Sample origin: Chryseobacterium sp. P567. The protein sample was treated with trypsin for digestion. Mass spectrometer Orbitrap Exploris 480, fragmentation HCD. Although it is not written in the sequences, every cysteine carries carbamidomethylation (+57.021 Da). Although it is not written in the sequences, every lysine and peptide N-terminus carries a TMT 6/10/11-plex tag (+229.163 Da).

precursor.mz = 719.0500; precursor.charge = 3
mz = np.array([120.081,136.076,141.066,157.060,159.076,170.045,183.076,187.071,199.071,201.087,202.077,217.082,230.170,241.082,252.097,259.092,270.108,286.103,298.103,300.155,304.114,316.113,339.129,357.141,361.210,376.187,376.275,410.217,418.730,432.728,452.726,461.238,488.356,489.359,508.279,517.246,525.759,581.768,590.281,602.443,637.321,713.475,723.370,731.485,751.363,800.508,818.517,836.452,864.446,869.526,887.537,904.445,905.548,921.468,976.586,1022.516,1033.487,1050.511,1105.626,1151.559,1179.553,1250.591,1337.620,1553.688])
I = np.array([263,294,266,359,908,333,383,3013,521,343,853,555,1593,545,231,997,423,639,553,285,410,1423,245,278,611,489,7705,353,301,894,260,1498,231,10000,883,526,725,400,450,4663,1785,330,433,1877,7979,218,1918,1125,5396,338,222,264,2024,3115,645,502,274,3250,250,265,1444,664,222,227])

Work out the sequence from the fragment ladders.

The precursor ion (m/z 719.0500, charge 3+) has a neutral mass of 2154.128 Da.

y series read C-terminus first; origin at water plus a proton (19.018):
y1 376.275: +357.257 = K(+229.16)
y2 489.359: +113.084 = L/I
y3 602.443: +113.084 = L/I
y4 731.485: +129.042 = E
y5 818.517: +87.032 = S
y6 905.548: +87.031 = S
y7 976.586: +71.038 = A
y8 1105.626: +129.040 = E
MH+ - last y ion: 1049.51 = an unassigned stretch

b fragments, read from the N-terminus, starting with one proton (1.007):
b1 361.210: +360.203 = M with the terminal +229.16
b2 508.279: +147.069 = F
b3 637.321: +129.042 = E
b4 751.363: +114.042 = N
b5 864.446: +113.083 = L/I
b6 921.468: +57.022 = G
b7 1050.511: +129.043 = E
b8 1179.553: +129.042 = E
b9 1250.591: +71.038 = A
b10 1337.620: +87.029 = S
b12 1553.688: +216.068 = perhaps D + T, or E + S (order unknown)
Step from the last b ion to MH+ less water: 583.44 = an unassigned stretch

The peptide assignment is MFENIGEEASSEIIK, for which the calculated mass is 2154.128 Da. The masses do not tell L from I, so that choice is not read from the ladders.

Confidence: 99%
Peak assignments:
376.275 y1
489.359 y2
602.443 y3
731.485 y4
818.517 y5
905.548 y6
976.586 y7
1105.626 y8
361.210 b1
508.279 b2
637.321 b3
751.363 b4
864.446 b5
921.468 b6
1050.511 b7
1179.553 b8
1250.591 b9
1337.620 b10
1553.688 b12
713.475 y4-H2O
800.508 y5-H2O
887.537 y6-H2O
904.445 b6-NH3
1033.487 b7-NH3
723.370 a4
836.452 a5
1022.516 a7
1151.559 a8
141.066 internal AS-H2O
159.076 internal AS
183.076 internal EA-H2O
187.071 internal GE
199.071 internal SE-H2O
201.087 internal EA
217.082 internal SE
241.082 internal EE-H2O
259.092 internal EE
286.103 internal SSE-H2O
298.103 internal GEE-H2O
300.155 internal IGE
304.114 internal SSE
316.113 internal GEE
120.081 F immonium
230.170 tag ion